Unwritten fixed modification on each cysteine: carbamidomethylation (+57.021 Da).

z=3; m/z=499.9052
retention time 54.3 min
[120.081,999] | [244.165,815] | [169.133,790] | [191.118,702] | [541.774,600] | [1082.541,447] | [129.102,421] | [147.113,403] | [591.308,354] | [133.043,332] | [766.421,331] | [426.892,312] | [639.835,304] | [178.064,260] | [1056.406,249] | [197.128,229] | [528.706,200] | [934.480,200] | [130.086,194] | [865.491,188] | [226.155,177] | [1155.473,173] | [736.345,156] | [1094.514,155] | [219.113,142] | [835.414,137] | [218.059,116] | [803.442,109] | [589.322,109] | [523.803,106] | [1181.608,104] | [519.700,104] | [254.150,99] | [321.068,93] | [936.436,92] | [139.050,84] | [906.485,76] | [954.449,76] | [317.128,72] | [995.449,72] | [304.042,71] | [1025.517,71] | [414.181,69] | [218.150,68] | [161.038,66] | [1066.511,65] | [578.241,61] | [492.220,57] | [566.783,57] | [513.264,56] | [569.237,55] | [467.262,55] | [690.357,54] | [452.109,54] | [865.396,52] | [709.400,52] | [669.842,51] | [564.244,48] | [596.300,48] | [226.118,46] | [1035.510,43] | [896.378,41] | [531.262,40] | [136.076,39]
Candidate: CCMLYRGDVVPK
Assignment confidence: 0.99
Monoisotopic mass: 1496.6938 Da
Error: -0.0 ppm
Bond coverage: 7 of 11
Order taken from the database: Y5-D8
Annotation:
y1 147.113
y2 244.165
y8 2+ 467.262
y9 2+ 523.803
y10 2+ 589.322
b2 321.068
b3 452.109
b8 1056.406
b8 2+ 528.706
b9 1155.473
b9 2+ 578.241
y1-H2O 129.102
y1-NH3 130.086
y2-H2O 226.155
b8-H2O 2+ 519.700
b9-H2O 2+ 569.237
a1 133.043
YRGD internal 492.220
Y immonium 136.076

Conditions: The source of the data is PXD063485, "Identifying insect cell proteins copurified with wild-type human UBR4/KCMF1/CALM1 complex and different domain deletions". organism=Trichoplusia ni. For digestion, trypsin was used. Instrument: Orbitrap Exploris 480; fragmentation: HCD.